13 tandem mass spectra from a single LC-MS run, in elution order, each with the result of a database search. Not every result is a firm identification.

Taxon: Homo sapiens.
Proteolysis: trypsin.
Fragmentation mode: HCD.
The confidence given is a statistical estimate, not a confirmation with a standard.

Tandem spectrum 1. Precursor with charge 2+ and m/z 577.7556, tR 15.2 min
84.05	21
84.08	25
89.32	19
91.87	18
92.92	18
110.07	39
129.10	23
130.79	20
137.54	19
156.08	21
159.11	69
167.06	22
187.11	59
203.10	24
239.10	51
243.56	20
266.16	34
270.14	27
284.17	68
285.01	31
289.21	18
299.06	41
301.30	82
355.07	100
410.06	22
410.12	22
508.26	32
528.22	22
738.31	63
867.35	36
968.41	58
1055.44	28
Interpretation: VSTEDDSHHK
Assignment confidence: 99%
Also possible: -
Ions assigned: a2 (159.11); y2 (284.17); y6 (738.31); b2 (187.11); y8 (968.41); Imm-H (110.07); y7 (867.35); y2-H2O (266.16); y4 (508.26); y9 (1055.44); b3-H2O (270.14); Imm-K-NH3 (84.08); y1-H2O (129.10); y9^2 (528.22); Imm-E-H2O (84.05)

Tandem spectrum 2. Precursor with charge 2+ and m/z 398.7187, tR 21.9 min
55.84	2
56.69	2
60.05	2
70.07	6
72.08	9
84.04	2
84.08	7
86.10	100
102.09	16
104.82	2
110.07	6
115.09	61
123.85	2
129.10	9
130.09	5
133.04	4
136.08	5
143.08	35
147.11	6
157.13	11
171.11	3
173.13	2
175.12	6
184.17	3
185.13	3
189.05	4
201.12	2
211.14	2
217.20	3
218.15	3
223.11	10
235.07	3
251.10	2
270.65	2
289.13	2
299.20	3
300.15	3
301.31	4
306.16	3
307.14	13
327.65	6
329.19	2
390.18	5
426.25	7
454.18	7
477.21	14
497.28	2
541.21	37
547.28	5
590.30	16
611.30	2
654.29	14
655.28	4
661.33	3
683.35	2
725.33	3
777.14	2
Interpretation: LGEAPPGR
Assignment confidence: 80%
Also possible: -
Ions assigned: Imm-L/I (86.10); y4 (426.25); y1 (175.12); Imm-P (70.07); b6-H2O (547.28); b3 (300.15); b2 (171.11); y7 (683.35); y5 (497.28); Imm-E-H2O (84.04); y3 (329.19)

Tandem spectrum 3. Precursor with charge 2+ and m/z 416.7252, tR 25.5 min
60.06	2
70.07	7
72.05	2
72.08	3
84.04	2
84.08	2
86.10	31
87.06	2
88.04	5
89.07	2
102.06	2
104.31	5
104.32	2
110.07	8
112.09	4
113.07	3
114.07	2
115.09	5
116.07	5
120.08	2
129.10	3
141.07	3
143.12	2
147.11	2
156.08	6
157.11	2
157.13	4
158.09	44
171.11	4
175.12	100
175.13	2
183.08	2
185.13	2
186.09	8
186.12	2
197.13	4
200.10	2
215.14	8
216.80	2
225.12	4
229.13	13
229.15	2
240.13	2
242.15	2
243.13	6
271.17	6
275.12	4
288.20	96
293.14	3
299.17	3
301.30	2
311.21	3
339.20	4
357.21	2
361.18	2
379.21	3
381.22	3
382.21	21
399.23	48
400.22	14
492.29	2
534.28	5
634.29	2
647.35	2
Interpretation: unidentified

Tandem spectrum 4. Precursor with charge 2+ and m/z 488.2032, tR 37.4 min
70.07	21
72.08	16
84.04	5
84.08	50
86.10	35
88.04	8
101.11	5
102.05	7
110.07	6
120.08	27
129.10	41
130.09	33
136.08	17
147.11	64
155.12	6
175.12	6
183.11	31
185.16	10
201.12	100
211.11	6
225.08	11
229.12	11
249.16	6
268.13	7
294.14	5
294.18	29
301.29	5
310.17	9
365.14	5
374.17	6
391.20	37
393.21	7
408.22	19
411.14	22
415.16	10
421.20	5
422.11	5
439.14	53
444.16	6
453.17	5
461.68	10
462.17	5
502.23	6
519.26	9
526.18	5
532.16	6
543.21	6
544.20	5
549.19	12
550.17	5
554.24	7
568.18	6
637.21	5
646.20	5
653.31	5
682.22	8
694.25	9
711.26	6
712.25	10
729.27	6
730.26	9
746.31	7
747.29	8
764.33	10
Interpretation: DLGEENFK with an aluminium ion in place of three protons (+23.958 Da); the site is not settled
Assignment confidence: 90%
Also possible: -
Ions assigned: a2 (201.12); y1 (147.11); b4 (439.14); Imm-K-NH3 (84.08); y1-H2O (129.10); y3-NH3 (391.20); Imm-L/I (86.10); y1-NH3 (130.09); y2 (294.18); Imm-F (120.08); a4 (411.14); y3 (408.22); b2 (229.12); y4-H2O (519.26); y6-NH3 (730.26); y6 (747.29); a1 (88.04); b6 (682.22); Imm-E (102.05); b3-H2O (268.13); y6-H2O (729.27); b5 (568.18); b2-H2O (211.11); b5-H2O (550.17); y6-H2O^2 (365.14); Imm-E-H2O (84.04); Imm-K (101.11)

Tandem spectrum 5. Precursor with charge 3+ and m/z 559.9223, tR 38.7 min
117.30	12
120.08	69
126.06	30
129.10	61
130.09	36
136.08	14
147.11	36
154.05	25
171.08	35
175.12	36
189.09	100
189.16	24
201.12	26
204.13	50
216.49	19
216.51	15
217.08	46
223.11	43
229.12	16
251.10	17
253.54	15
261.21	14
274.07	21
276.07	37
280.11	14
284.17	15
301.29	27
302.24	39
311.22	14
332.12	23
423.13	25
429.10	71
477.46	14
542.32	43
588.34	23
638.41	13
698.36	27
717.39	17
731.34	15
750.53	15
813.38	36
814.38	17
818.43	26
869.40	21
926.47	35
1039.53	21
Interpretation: SEDC(+57.02)FILDHGK(+57.02)DGK
Assignment confidence: 25%
Also possible: SEDC(+57.02)FILDH(+57.02)GKDGK, 15%
Ions assigned (best match): a2 (189.09); Imm-F (120.08); y1-H2O (129.10); y2 (204.13); b2 (217.08); y1 (147.11); y1-NH3 (130.09); y7 (813.38); y8 (926.47); y6 (698.36); internal-DC(+57.02)F (423.13); y12^2 (731.34)

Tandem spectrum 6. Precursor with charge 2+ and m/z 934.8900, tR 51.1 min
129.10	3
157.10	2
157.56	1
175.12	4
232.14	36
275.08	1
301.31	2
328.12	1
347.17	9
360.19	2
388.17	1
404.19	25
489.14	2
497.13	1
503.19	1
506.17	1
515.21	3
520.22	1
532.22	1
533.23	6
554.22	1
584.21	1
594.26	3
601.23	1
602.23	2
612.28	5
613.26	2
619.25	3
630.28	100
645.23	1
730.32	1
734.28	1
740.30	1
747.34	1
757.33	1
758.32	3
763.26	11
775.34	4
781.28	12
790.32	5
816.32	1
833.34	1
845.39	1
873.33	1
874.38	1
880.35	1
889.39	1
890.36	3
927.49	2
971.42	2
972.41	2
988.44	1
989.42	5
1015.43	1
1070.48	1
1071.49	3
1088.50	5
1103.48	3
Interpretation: GVSGSC(+57.02)NIDVVC(+47.98)PEGDGR
Assignment confidence: 90%
Also possible: -
Ions assigned: y6 (630.28); y2 (232.14); y4 (404.19); y7 (781.28); y7-H2O (763.26); y3 (347.17); y5 (533.23); b10 (989.42); b11 (1088.50); b8 (775.34); y1 (175.12); b8-NH3 (758.32); a2 (129.10); y5-H2O (515.21); b9 (890.36); b2 (157.10); b10-NH3 (972.41); b10-H2O (971.42); b7-NH3 (645.23); b11-H2O (1070.48); b8-H2O (757.33); internal-C(+57.02)NID (503.19); a8 (747.34)

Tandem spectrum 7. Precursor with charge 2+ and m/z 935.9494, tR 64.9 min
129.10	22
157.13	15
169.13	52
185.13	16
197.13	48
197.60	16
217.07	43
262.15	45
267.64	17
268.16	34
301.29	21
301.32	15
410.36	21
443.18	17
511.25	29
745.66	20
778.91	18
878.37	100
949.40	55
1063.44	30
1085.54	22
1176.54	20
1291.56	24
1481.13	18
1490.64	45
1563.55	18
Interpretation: AIPVAQDLNAPSDW(+15.99)DSR
Assignment confidence: 65%
Also possible: AIPVAQDLNAP(+15.99)SDWDSR, 10%
Ions assigned (best match): y7 (878.37); y8 (949.40); internal-PV-CO (169.13); internal-PV (197.13); y2 (262.15); y13 (1490.64); internal-PVA (268.16); y9 (1063.44); internal-PVAQD (511.25); y11 (1291.56); y10 (1176.54); b2 (185.13); a2 (157.13)

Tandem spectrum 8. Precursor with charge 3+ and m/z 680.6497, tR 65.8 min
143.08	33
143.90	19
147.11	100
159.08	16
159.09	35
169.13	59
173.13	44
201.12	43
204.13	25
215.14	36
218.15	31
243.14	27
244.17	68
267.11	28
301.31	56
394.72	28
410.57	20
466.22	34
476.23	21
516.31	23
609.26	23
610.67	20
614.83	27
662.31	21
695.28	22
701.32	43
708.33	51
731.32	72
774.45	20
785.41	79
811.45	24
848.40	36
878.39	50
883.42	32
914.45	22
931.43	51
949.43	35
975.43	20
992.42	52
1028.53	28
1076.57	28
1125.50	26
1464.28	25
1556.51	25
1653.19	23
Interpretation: LYHSEAFTVNFGD(-18.01)TEEAK
Assignment confidence: 60%
Also possible: LYHSEAFTVNFGDT(-18.01)EEAK, 10%; LYHSEAFTVNFGDTE(-18.01)EAK, 5%; LYHSEAFTVNFGDTEE(-18.01)AK, 5%
Ions assigned (best match): y1 (147.11); y7 (731.32); y9 (992.42); b8-H2O (931.43); y8 (878.39); y2-NH3 (201.12); b6 (701.32); b7 (848.40); b8 (949.43); b8-H2O^2 (466.22); y2 (218.15); y4 (476.23)

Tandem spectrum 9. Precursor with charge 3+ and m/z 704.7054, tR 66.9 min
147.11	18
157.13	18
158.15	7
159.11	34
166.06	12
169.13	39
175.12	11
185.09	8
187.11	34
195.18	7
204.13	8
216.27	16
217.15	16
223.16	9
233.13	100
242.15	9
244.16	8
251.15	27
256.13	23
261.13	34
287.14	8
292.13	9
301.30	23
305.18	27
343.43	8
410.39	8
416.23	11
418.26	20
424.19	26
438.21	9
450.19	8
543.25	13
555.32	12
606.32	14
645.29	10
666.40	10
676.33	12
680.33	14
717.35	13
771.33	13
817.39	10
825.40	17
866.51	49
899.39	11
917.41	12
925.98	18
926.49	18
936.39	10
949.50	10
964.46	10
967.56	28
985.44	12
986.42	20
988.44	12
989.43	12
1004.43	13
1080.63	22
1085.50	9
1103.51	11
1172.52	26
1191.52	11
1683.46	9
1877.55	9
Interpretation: M(+15.99)LYQNDLHLTPTLHLTGK with an M+1 precursor
Assignment confidence: 98%
Also possible: -
Ions assigned: a2 (233.13); y8 (866.51); b2 (261.13); y2-NH3 (187.11); y9 (967.56); y3 (305.18); b3 (424.19); y10 (1080.63); y4 (418.26); y16^2 (925.98); y1 (147.11); y5 (555.32); y2 (204.13)

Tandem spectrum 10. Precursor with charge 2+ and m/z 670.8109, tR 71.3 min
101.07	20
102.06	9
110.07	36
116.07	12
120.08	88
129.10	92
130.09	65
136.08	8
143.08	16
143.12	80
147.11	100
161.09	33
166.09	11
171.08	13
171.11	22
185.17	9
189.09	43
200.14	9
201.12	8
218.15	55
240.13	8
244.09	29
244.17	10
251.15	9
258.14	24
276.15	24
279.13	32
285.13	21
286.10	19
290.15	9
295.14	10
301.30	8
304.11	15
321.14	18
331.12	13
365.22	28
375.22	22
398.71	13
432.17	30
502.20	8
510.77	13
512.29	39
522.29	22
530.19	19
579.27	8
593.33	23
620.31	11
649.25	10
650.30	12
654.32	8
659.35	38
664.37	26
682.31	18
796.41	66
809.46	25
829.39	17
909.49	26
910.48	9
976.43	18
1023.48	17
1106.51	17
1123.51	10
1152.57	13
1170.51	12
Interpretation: AVM(+15.99)DD(-18.01)FAAFVEK
Assignment confidence: 45%
Also possible: AVM(+15.99)D(-18.01)DFAAFVEK, 45%
Ions assigned (best match): y1 (147.11); y1-H2O (129.10); Imm-F (120.08); a2 (143.12); y1-NH3 (130.09); y6 (664.37); y2 (276.15); y2-H2O (258.14); y5 (593.33); y4 (522.29); b2 (171.11); y3 (375.22); b5 (530.19); y10-CH4SO (1106.51); y9 (1023.48); y10 (1170.51); a3 (290.15); Imm-E (102.06); a5 (502.20)

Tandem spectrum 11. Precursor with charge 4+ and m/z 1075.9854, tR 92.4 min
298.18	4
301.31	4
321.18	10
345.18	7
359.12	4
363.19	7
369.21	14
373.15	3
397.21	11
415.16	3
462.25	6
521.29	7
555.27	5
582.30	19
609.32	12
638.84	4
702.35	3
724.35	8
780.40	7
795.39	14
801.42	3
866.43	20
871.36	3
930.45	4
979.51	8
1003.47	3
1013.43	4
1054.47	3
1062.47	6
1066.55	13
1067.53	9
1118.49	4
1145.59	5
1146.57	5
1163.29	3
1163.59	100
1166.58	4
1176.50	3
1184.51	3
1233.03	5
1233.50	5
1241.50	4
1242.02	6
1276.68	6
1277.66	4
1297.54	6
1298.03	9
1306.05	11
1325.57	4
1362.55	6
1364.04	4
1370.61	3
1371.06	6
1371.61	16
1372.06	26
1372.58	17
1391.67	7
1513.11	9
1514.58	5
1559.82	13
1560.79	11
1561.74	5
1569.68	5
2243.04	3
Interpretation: EC(+57.02)C(+57.02)EKPLLEKSHC(+57.02)IAEVENDEM(+15.99)PADLPSLAADFVESK plus an aluminium ion in place of three protons (+23.958 Da), site not determined
Assignment confidence: 35%
Also possible: -
Ions assigned: y11 (1163.59); y8 (866.43); y11^2 (582.30); internal-PSLA (369.21); y7 (795.39); y10 (1066.55); y5 (609.32); internal-PADL (397.21); b21^2 (1298.03); b25^2 (1513.11); y6 (724.35); y9 (979.51); y15^2 (780.40); y3-H2O (345.18); y3 (363.19); b22-H2O^2 (1362.55); y12 (1276.68); y4 (462.25); y11-H2O (1145.59); b20^2 (1233.50); y11-NH3 (1146.57); internal-LPS (298.18); internal-END (359.12); y12^2 (638.84); b17^2 (1054.47)

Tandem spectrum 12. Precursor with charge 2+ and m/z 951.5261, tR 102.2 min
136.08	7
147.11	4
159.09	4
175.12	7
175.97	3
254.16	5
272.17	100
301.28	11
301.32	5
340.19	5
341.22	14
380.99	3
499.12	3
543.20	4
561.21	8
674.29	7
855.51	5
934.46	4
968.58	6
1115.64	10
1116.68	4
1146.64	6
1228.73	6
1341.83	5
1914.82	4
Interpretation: DTDTGALLFIGK(+57.02)ILDPR
Assignment confidence: 35%
Also possible: -
Ions assigned: y2 (272.17); y9 (1115.64); b6 (561.21); y1 (175.12); b7 (674.29); y10 (1228.73); y8 (968.58); y7 (855.51); y2-H2O (254.16); y11 (1341.83); b6-H2O (543.20); b9 (934.46)

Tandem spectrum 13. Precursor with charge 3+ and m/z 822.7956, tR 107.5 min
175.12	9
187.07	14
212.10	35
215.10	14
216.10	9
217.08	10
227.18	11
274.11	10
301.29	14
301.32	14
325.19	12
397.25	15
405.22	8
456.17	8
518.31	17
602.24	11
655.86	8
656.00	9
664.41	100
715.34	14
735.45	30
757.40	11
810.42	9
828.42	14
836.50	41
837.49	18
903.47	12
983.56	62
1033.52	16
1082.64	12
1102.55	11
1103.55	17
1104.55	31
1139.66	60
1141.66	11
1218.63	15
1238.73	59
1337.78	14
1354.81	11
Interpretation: ADSQ(+0.98)AQLLLSTVVGVFTAPGLHLK
Assignment confidence: 45%
Also possible: ADSQAQ(+0.98)LLLSTVVGVFTAPGLHLK, 30%; ADSQAQLLLSTVVGVFTAPGLHLK with an M+1 precursor, 20%
Ions assigned (best match): y6 (664.41); y9 (983.56); y11 (1139.66); y12 (1238.73); y8 (836.50); y7 (735.45); internal-PGLHL (518.31); y3 (397.25); b7 (715.34); b2 (187.07); b8 (828.42); y13 (1337.78); y10 (1082.64); internal-LL (227.18); b6 (602.24); internal-SQ(+0.98) (217.08); b3 (274.11); b5-H2O (456.17)